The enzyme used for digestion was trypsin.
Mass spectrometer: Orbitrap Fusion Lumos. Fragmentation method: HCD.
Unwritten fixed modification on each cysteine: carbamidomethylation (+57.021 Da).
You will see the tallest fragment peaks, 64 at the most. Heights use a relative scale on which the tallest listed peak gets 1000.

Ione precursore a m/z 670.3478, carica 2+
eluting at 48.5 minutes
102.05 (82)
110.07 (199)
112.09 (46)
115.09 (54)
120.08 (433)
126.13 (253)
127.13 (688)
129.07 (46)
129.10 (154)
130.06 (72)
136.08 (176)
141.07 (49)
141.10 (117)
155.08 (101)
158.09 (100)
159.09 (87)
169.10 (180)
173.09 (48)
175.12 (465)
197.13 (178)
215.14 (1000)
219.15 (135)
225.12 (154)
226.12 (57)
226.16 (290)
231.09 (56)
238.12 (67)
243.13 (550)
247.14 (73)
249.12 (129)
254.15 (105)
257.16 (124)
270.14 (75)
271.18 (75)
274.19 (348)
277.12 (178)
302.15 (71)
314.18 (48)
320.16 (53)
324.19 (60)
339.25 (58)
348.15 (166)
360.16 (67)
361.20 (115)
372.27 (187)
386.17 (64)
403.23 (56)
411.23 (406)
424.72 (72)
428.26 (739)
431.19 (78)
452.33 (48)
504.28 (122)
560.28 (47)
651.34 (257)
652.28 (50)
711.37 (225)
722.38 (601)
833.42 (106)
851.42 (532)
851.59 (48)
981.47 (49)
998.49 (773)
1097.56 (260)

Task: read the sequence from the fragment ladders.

The 2+ precursor at m/z 670.3478 corresponds to a neutral mass of 1338.681 Da.

The y series is read from the C-terminus and starts from water plus a proton (19.018):
y1 175.12: +156.10 = R
y2 274.19: +99.07 = V
y3 403.23: +129.04 = E
y4 504.28: +101.05 = T
y5 651.34: +147.06 = F
y6 722.38: +71.04 = A
y7 851.42: +129.04 = E
y8 998.49: +147.07 = F
y9 1097.56: +99.07 = V
Between the last y ion and the whole peptide (MH+): 242.13 = a gap that could be E + L/I, or K + N

So far the sequence reads [gap 242.13]VFEAFTEVR, with masses in place of the unread parts.

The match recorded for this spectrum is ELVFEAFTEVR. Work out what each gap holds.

EL accounts for the 242.13 gap (calc. 242.127).
Peptide mass: 1338.682 Da (calculated).

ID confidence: near certain
Fragment matches: 175.12 (y1) | 274.19 (y2) | 403.23 (y3) | 504.28 (y4) | 651.34 (y5) | 722.38 (y6) | 851.42 (y7) | 998.49 (y8) | 1097.56 (y9) | 243.13 (b2) | 158.09 (y1-NH3) | 257.16 (y2-NH3) | 833.42 (y7-H2O) | 981.47 (y8-NH3) | 225.12 (b2-H2O) | 324.19 (b3-H2O) | 102.05 (a1) | 215.14 (a2) | 219.15 (internal-VF-CO) | 247.14 (internal-VF) | 249.12 (internal-FT) | 277.12 (internal-FE) | 302.15 (internal-AFT-H2O) | 320.16 (internal-AFT) | 348.15 (internal-FEA) | 112.09 (Imm-R-NH3) | 120.08 (Imm-F)